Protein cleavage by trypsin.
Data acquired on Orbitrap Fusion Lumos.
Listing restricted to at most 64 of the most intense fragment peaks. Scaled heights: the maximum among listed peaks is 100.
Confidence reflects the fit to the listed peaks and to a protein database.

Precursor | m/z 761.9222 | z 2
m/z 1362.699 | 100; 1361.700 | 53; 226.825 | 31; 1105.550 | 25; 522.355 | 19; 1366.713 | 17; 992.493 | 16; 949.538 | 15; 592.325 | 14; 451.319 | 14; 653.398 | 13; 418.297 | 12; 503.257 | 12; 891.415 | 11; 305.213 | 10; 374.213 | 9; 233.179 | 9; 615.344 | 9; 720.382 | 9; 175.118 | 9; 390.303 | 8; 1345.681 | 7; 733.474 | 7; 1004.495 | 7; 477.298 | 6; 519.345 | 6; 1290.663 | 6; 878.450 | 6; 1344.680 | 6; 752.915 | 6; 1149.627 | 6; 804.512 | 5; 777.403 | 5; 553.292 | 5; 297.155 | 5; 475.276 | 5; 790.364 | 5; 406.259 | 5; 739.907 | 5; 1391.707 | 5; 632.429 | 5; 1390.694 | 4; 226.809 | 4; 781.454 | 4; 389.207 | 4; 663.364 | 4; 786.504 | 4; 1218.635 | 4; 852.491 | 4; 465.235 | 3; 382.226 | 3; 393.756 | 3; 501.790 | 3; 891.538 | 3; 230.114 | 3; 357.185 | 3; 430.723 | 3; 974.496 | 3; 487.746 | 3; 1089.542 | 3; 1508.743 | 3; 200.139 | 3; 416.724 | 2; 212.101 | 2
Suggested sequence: (tmtpro)-LTLTASEEQAR
ID confidence: 0.99
Other candidates: none
Modifications: a TMTpro tag on the N-terminus | Elemental formula: C58[13C]7H112N16[15N]2O23 | Share of listed intensity explained: 25% | Cleavages seen: 9 of 10 | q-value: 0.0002 | Neutral mass: 1521.830 Da
Assigned peaks:
* 175.118 = y1
* 305.213 = cleaved tag
* 357.185 = y3-NH3
* 374.213 = y3
* 390.303 = a1
* 418.297 = b1
* 503.257 = y4
* 519.345 = b2
* 632.429 = b3
* 733.474 = b4
* 752.915 = prec-H2O 2+
* 786.504 = b5-H2O
* 790.364 = y7
* 804.512 = b5
* 891.415 = y8
* 891.538 = b6
* 1004.495 = y9
* 1105.550 = y10
* 1149.627 = b8
Likely co-fragmented peptide: (tmtpro)-TADQGTNIQTPAQMAK(tmtpro)/3 at m/z 761.75, with y1 451.319, b2 477.298, y2 522.355, b3 592.325, y3 653.398, b4 720.382, b5 777.403, y4 781.454, y5 852.491, b6 878.450, y6 949.538, b7 992.493